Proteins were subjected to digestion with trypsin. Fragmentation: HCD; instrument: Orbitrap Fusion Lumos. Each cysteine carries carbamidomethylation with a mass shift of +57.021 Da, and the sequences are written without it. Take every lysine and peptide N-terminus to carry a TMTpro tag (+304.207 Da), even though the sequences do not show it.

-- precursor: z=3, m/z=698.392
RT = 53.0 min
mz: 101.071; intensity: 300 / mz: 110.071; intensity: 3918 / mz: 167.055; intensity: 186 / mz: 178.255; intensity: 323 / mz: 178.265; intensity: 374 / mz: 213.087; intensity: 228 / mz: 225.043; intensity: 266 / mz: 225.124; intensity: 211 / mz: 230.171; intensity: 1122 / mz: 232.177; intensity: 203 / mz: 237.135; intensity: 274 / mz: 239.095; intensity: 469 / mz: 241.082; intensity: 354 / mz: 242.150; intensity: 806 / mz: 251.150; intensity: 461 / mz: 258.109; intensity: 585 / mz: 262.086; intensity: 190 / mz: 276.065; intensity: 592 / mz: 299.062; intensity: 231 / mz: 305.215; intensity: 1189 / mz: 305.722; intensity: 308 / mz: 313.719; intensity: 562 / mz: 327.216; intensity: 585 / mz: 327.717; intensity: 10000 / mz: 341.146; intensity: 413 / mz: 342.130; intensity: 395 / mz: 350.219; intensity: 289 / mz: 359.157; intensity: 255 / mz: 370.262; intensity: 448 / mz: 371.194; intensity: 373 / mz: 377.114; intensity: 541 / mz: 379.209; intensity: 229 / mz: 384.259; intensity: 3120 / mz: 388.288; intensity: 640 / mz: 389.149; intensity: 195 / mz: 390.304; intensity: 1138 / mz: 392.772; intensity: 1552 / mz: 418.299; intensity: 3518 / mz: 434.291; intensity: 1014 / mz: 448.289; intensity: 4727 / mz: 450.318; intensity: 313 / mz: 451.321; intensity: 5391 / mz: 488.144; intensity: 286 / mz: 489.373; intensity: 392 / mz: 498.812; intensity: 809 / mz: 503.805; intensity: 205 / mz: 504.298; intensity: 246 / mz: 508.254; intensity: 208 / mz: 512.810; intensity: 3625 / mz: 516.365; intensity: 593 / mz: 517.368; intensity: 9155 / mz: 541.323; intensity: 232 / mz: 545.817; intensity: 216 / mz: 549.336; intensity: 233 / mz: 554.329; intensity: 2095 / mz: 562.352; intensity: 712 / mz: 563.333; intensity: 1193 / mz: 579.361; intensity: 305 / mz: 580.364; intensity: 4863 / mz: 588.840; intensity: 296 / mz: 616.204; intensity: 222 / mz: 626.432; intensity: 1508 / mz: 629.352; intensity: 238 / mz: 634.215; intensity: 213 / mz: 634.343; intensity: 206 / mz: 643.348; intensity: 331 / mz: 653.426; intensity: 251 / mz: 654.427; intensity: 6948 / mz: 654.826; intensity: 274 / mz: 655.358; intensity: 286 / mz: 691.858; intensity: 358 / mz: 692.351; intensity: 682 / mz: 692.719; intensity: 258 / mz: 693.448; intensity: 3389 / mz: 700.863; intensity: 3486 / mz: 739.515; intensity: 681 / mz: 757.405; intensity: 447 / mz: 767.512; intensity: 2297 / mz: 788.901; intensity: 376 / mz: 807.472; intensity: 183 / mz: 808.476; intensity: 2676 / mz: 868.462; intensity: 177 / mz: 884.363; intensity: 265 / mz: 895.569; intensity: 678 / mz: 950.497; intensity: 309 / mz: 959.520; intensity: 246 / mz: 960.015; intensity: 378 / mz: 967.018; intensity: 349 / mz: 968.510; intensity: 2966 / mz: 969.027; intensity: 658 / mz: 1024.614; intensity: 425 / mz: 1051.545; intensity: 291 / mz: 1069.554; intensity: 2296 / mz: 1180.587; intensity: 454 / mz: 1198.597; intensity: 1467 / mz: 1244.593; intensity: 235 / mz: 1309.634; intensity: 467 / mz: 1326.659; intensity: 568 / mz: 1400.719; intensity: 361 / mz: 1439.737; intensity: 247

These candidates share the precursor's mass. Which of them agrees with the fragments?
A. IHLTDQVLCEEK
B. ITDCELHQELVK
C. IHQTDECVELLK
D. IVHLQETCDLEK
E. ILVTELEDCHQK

Best fit: D

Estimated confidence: 0.99
Fragment assignments:
mz,ion
451.321,y1
580.364,y2
693.448,y3
808.476,y4
968.510,y5
1069.554,y6
1198.597,y7
1326.659,y8
1439.737,y9
788.901,y10++
418.299,b1
517.368,b2
654.427,b3
327.717,b3++
767.512,b4
384.259,b4++
895.569,b5
448.289,b5++
1024.614,b6
512.810,b6++
563.333,b7++
643.348,b8++
1400.719,b9
700.863,b9++
757.405,b10++
434.291,y1-NH3
562.352,y2-H2O
950.497,y5-H2O
1051.545,y6-H2O
1180.587,y7-H2O
1309.634,y8-NH3
654.826,y8-H2O++
503.805,b6-H2O++
504.298,b6-NH3++
554.329,b7-H2O++
634.343,b8-H2O++
691.858,b9-H2O++
692.351,b9-NH3++
390.304,a1
489.373,a2
626.432,a3
739.515,a4
692.719,precursor-NH3+++
237.135,int(VH)
242.150,int(LQ)
251.150,int(HL)
258.109,int(QE)
262.086,int(TC)
276.065,int(CD)
341.146,int(QET-H2O)
350.219,int(VHL)
359.157,int(QET)
371.194,int(LQE)
377.114,int(TCD)
379.209,int(HLQ)
389.149,int(CDL)
508.254,int(HLQE)
101.071,imm. Q
110.071,imm. H
305.215,intact tag